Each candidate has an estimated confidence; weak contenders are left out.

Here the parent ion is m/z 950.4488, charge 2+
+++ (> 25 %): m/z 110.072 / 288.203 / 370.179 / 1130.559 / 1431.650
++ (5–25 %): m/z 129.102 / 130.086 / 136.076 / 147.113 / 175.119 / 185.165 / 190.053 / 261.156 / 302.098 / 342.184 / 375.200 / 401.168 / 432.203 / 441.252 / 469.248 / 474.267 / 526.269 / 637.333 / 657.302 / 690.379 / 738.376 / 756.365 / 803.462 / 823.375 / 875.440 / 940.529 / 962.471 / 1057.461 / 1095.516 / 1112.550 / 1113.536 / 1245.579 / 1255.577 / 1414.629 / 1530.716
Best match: C[Pyro-carbamidomethyl]ILVGEDPASHTYVNNK
Certainty: moderate, 70%
Could also be: anything else [very weak, 30%]
Interpreted peaks: imm H at 110.072, y_1-H2O at 129.102, y_1-NH3 at 130.086, imm Y at 136.076, y_1 at 147.113, y_2 at 261.156, int. GED at 302.098, a_3 at 342.184, b_3 at 370.179, y_3 at 375.200, int. VGED at 401.168, a_4 at 441.252, b_4 at 469.248, y_4 at 474.267, b_5 at 526.269, y_5 at 637.333, int. PASHTY at 657.302, y_6 at 738.376, y_7 at 875.440, y_8 at 962.471, y_10-H2O at 1112.550, y_10-NH3 at 1113.536, y_10 at 1130.559, y_11 at 1245.579, y_13-NH3 at 1414.629, y_13 at 1431.650, y_14 at 1530.716

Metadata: The study's record names Spodoptera frugiperda and Trichoplusia ni. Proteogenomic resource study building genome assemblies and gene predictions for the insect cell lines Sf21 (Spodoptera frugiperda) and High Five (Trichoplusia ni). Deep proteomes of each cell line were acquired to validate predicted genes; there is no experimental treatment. Recorded for this sample: strain: Sf21; material: cells; extract: tryptic peptides, high pH reversed-phase prefractionated; method: MaxQuant Andromeda peak list, HCD FTMS. Proteolysis was carried out with trypsin. Fragment m/z values are singly charged equivalents where a charge could be assigned, and as recorded otherwise.